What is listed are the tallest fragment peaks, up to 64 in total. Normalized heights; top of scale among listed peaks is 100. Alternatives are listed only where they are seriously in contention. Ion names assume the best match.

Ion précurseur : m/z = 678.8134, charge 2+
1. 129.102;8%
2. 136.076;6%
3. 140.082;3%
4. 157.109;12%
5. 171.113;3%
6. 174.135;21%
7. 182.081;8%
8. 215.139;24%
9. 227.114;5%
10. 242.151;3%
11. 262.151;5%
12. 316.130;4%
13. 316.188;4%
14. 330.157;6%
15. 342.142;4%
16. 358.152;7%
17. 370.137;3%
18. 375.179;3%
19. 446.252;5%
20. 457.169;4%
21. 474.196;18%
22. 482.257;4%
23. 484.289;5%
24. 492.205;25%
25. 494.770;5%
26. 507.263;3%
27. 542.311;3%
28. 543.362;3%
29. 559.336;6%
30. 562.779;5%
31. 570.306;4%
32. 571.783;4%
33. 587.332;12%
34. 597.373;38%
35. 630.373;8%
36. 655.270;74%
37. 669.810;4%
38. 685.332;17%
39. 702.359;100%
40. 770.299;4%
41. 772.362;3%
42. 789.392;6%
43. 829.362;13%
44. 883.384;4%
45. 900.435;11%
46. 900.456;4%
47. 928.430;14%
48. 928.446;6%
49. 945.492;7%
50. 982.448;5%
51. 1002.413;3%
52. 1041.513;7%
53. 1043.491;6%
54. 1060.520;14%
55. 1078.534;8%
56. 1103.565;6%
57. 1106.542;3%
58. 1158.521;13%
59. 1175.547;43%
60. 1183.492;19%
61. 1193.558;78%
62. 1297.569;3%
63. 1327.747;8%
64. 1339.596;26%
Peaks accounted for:
ion	m/z
y1+ +Y	182.081
y5+	655.270
y6+ +D	770.299
y7+ +I	883.384
y8+ +V	982.448
b2+ +RW[+31.9898]	375.179
b4+ +VI	587.332
b5+ +D	702.359
b6+ +S	789.392
b7+ +R	945.492
b8+ +D	1060.520
b9+ +D	1175.547
y9-NH3+	1183.492
b2-NH3+	358.152
b4-NH3+	570.306
b5-NH3+	685.332
b6-NH3+	772.362
b8-NH3+	1043.491
b9-NH3+	1158.521
a3+	446.252
a4+	559.336
p-H2O++	669.810
int DSRD	474.196
imm. Y	136.076
Likeliest peptide: RW[+31.9898]VIDSRDDY
How sure: probable, 90%
Close rivals: none
Mods: dioxidation on W2 | Molecular formula: C58H85N17O21 | Theoretical neutral mass: 1355.6106 Da | Matched intensity: 49% | Cleavages seen: 8 of 9 | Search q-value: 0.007 | Neutral mass: 1355.612 Da

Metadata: Species sampled: Caenorhabditis elegans. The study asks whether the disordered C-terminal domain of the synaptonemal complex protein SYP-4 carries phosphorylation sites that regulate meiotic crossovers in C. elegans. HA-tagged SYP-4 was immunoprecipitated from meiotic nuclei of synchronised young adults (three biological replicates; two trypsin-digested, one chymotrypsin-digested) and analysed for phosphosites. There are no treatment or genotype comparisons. Recorded for this sample: strain: syp-4::ha(ie29); gfp::cosa-1(meIs8); genotype: HA-tagged SYP-4, GFP-tagged COSA-1; material: meiotic nuclei from germline; time: young adult (48 hours after L1); medium: peptone-enriched nematode growth medium with E. coli OP50; treatment: bait: anti-HA antibody (SYP-4::HA); extract: anti-HA immunoprecipitation, in-gel digestion. Enzymatic digestion was performed using chymotrypsin.